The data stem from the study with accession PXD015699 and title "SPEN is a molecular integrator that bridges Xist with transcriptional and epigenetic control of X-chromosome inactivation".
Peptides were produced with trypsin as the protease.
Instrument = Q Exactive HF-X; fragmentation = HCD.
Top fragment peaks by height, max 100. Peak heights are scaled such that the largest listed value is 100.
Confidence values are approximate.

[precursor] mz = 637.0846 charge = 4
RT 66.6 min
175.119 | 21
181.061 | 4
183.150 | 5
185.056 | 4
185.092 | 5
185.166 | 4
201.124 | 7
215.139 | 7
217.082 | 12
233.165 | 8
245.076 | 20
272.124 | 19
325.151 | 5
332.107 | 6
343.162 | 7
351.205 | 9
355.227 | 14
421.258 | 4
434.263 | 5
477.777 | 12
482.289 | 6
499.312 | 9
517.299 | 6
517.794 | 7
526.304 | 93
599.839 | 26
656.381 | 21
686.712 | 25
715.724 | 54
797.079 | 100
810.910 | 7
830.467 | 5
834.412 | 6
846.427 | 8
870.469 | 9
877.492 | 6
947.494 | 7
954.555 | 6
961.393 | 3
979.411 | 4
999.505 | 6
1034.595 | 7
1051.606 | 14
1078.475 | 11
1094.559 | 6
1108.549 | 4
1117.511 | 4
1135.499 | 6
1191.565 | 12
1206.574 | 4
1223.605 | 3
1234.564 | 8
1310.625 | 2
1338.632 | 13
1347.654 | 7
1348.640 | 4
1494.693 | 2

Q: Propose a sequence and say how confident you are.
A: GVDESGADRFTVLFPSGTPLPARR (very high, 99%)

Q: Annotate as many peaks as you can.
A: 175.119 y1; 185.092 internal PS; 201.124 internal TV; 217.082 internal ES; 245.076 internal DE; 272.124 b3; 332.107 internal DES; 343.162 internal PSGT; 351.205 y10(3+); 355.227 y6(2+); 434.263 y8(2+); 477.777 y9(2+); 482.289 y4-NH3; 499.312 y4; 517.299 y10-H2O(2+); 517.794 y10-NH3(2+); 526.304 y10(2+); 599.839 y11(2+); 656.381 y12(2+); 686.712 y19(3+); 715.724 y20(3+); 797.079 y22(3+); 954.555 y9; 1051.606 y10; 1135.499 b11; 1206.574 a12; 1234.564 b12; 1347.654 b13

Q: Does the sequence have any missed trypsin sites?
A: 2; cleavage was missed after R9 and R23.

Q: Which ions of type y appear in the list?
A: y1, y4, y6, y8, y9, y10, y11, y12, y19, y20 and y22.

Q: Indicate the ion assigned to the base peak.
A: The ion at m/z 797.079 is y22(3+), corresponding to the last 22 residues (DESGADRFTVLFPSGTPLPARR), charge 3+.

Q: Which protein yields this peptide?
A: Heat shock 70 kDa protein 14 (Hspa14, Q99M31), residues 403 to 426.